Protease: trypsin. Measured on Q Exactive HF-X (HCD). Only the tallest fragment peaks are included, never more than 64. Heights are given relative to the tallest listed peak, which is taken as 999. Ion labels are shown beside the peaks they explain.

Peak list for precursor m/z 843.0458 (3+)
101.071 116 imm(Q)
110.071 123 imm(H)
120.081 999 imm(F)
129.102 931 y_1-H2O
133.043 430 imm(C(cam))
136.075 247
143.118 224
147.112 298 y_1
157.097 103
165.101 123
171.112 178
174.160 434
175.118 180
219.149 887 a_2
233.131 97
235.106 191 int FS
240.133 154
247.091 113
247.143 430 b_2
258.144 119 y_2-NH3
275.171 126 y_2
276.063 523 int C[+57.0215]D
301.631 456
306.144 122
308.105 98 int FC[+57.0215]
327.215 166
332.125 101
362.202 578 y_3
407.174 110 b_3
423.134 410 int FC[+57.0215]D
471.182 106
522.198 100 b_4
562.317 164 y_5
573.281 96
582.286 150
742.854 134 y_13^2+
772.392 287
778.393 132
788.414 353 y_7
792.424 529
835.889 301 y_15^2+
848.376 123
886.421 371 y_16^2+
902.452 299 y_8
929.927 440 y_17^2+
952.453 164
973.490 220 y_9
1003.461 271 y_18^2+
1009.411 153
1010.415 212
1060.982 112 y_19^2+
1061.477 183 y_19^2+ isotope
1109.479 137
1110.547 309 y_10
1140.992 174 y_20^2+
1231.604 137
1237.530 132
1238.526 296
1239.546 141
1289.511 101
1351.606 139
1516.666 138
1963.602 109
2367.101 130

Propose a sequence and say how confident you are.
VFC[+57.0215]DFSTGETC[+57.0215]IHANPESISQK, 99%

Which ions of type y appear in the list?
y1, y2, y3, y5, y7, y8, y9, y10, y13, y15, y16, y17, y18, y19 and y20.